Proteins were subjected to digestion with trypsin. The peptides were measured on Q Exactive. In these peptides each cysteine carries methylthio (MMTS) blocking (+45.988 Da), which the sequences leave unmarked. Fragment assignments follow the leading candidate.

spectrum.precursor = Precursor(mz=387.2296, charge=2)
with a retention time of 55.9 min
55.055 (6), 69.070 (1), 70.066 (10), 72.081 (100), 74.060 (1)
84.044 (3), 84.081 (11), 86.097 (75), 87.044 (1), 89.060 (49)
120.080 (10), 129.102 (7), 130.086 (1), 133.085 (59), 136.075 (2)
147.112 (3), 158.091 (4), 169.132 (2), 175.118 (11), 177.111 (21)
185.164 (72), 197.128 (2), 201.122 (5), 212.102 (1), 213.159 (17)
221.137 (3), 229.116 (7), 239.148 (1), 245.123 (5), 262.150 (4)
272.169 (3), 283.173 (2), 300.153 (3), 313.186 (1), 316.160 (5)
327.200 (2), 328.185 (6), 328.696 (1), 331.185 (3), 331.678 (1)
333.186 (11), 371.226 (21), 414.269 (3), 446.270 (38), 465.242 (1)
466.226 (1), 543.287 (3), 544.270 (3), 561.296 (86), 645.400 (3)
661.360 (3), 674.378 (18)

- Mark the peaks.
    175.118 y1 +R
  262.150 y2 +S
  333.186 y3 +A
  446.270 y4 +L
  561.296 y5 +D
  674.378 y6 +L
  213.159 b2 +VL
  328.185 b3 +D
  158.091 y1-NH3
  245.123 y2-NH3
  316.160 y3-NH3
  543.287 y5-H2O
  544.270 y5-NH3
  185.164 a2
  201.122 LD-CO internal
  229.116 LD internal
  300.153 DLA internal
  72.081 imm(V)
  86.097 imm(L/I)

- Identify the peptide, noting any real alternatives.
  VLDLASR
Reliability: 99%
Competing matches: none

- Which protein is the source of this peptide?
  ATP-dependent RNA helicase DHH1 (DHH1, P39517), residues 175 to 181.

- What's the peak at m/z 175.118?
  The ion y1 gives the peak at m/z 175.118; it corresponds to the last residue (R), charge 1+.

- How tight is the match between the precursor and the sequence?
  The m/z calculates to 387.2294, so the error is +0.4 ppm.